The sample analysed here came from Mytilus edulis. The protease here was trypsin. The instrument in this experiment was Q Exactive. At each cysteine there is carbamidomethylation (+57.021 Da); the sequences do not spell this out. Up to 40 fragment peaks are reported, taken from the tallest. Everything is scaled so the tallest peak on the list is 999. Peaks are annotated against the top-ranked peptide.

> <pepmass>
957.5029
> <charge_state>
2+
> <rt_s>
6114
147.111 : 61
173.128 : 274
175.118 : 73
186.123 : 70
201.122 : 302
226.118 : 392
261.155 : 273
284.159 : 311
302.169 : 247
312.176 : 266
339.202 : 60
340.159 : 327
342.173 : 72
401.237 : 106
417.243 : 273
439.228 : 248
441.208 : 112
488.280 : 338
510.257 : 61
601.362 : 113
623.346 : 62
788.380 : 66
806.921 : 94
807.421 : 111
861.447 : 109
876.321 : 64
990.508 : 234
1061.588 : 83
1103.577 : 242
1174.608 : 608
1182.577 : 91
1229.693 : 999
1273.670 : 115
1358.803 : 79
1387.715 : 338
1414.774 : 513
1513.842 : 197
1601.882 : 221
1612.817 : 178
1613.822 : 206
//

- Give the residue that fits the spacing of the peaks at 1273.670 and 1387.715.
  The observed gap, 114.045, agrees with the residue mass of asparagine (N), 114.043.

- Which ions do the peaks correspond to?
  147.11,y_1 +K
261.16,y_2 +N
417.24,y_4 +GV
488.28,y_5 +A
601.36,y_6 +I
861.45,y_8 +ME
1103.58,y_10 +LE
1174.61,y_11 +A
1273.67,y_12 +V
1387.72,y_13 +N
1612.82,y_15 +PQ
806.92,y_15^2
201.12,b_2 +TV
302.17,b_3 +T
284.16,b_3-18
510.26,b_5-17
173.13,a_2
226.12,int PQ
340.16,int PQN
342.17,int QNV
439.23,int PQNV
441.21,int TPQN
623.35,int PQNVAL
807.42,y_15^2 13C
1613.82,y_15 13C

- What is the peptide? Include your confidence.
  1) TVTPQNVALEMEIAGVNK | firm

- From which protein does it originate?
  PLXNA (MEDL_1020, A0A8S3PQ76), residues 1227 to 1244.

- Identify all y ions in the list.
  y1, y2, y4, y5, y6, y8, y10, y11, y12, y13 and y15.

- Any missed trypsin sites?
  No site was missed.

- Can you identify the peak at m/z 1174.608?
  The peak at m/z 1174.608 is the ion y_11, which here means the last 11 residues (ALEMEIAGVNK), charge 1+.